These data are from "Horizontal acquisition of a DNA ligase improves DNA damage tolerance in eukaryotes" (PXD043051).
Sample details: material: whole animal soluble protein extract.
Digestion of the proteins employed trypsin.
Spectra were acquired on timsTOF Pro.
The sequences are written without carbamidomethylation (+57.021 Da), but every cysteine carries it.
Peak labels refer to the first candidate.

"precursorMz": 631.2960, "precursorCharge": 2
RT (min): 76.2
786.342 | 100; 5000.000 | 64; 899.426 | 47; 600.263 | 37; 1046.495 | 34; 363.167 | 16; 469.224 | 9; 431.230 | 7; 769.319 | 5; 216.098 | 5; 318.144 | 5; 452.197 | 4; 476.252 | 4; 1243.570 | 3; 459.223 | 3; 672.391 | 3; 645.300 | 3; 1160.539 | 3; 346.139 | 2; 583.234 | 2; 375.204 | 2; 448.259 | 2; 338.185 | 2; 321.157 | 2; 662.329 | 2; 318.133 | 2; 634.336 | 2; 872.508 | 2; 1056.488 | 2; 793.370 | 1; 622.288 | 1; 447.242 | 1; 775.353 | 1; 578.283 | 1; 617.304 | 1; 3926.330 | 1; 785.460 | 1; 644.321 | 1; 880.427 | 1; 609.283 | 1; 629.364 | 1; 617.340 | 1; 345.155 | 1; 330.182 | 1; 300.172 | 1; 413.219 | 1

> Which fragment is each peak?
338.185,y2
469.224,y3
600.263,y4
786.342,y5
899.426,y6
1046.495,y7
1160.539,y8
216.098,b2
363.167,b3
476.252,b4
662.329,b5
793.370,b6
321.157,y2-NH3
452.197,y3-NH3
583.234,y4-NH3
769.319,y5-NH3
345.155,b3-H2O
346.139,b3-NH3
459.223,b4-NH3
644.321,b5-H2O
645.300,b5-NH3
775.353,b6-H2O
448.259,a4
634.336,a5
622.288,parent-H2O 2+
300.172,int LW
375.204,int NFL
447.242,int FLW
578.283,int FLWM

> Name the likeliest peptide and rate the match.
TNFLWMMYR (confident, 99%)

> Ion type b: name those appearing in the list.
b2, b3, b4, b5 and b6.

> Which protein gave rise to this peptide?
DUF4291 domain-containing protein (EDS130_LOCUS22634, A0A815UXX1, Adineta ricciae), residues 78 to 86; number of other genes with the same peptide: 12.

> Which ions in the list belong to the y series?
y2, y3, y4, y5, y6, y7 and y8.

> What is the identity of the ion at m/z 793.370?
m/z 793.370 = b6; the first 6 residues (TNFLWM), charge 1+.